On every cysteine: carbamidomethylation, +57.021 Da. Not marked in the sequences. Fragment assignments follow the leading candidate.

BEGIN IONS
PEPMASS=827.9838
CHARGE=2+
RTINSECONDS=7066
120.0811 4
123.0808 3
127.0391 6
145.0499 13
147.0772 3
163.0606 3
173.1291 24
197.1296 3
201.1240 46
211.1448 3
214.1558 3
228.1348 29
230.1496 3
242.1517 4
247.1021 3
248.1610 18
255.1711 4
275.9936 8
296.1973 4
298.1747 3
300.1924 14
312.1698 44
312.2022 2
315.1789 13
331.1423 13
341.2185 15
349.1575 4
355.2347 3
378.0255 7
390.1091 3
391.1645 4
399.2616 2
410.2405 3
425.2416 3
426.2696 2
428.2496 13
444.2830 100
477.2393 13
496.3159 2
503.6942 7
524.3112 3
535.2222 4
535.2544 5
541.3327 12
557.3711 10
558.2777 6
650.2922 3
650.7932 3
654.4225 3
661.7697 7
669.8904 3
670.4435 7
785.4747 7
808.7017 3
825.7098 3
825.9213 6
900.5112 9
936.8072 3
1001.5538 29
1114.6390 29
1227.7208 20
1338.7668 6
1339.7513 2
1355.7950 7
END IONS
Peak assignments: {"y4": 444.2830, "b2": 201.1240, "y9": 1001.5538, "y10": 1114.6390, "internal-VQ": 228.1348, "a2": 173.1291, "y11": 1227.7208, "y2": 248.1610, "internal-LVQ": 341.2185, "b3": 300.1924, "b4": 428.2496, "b5": 541.3327, "y5": 557.3711, "y8": 900.5112, "y7": 785.4747, "y12": 1355.7950, "y6": 670.4435, "y12-17": 1338.7668, "internal-QL": 242.1517, "internal-LP": 211.1448, "y12-17(2+)": 669.8904, "b5-17": 524.3112, "b6": 654.4225, "b4-18": 410.2405, "internal-QLL": 355.2347, "internal-PVT": 298.1747, "internal-PV": 197.1296, "internal-QL-28": 214.1558, "y2-18": 230.1496, "y4-18": 426.2696}
Putative peptide: SLVQLLTDDLLPVTK 99%
Modified residues: none
Theoretical neutral mass: 1653.9553 Da
Mass error: -1.4 ppm
Source protein: Uncharacterized protein (GL50803_009183, A8BEW2)
Taxon: Giardia intestinalis

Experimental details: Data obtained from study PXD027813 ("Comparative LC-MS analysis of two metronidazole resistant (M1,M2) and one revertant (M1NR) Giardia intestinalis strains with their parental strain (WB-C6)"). Organism(s): Giardia lamblia ATCC 50803. Recorded for this sample: material: trophozoite cells; medium: TYI-S-33; strain: WB-C6; genotype: parental, metronidazole sensitive. The proteins were cleaved with trypsin. Instrument: Q Exactive Plus (fragmentation by HCD).